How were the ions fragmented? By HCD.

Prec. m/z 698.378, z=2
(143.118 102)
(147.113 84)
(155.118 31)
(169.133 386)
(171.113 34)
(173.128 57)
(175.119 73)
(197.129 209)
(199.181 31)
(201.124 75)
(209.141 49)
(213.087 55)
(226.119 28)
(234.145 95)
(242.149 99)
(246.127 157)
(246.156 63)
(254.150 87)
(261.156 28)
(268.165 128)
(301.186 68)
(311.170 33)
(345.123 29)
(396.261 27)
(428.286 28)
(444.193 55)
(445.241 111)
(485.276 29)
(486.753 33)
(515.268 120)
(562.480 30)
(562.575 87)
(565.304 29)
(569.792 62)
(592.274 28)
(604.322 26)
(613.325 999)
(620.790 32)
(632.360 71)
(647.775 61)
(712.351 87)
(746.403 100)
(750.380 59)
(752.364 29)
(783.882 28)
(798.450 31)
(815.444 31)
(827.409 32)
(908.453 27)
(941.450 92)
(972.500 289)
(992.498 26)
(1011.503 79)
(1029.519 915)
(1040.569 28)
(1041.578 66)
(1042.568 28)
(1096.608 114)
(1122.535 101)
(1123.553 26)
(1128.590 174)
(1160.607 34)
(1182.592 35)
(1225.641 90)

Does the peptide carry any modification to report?
No, none to report.

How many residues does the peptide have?
14 amino acid residues.

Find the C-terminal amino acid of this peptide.
Lysine, symbol K.

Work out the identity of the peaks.
143.118 → a2
147.113 → y1
169.133 → internal PV-CO
171.113 → b2
173.128 → internal LS-CO
197.129 → internal PV
201.124 → internal LS
234.145 → y2
254.150 → internal PVG
268.165 → b3
486.753 → y9²⁺
515.268 → y10²⁺
604.322 → y12-H2O²⁺
613.325 → y12²⁺
632.360 → y6
746.403 → y7
972.500 → y9
1011.503 → y10-H2O
1029.519 → y10
1128.590 → y11
1225.641 → y12

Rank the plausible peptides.
GLPVGPENGVELSK [very high]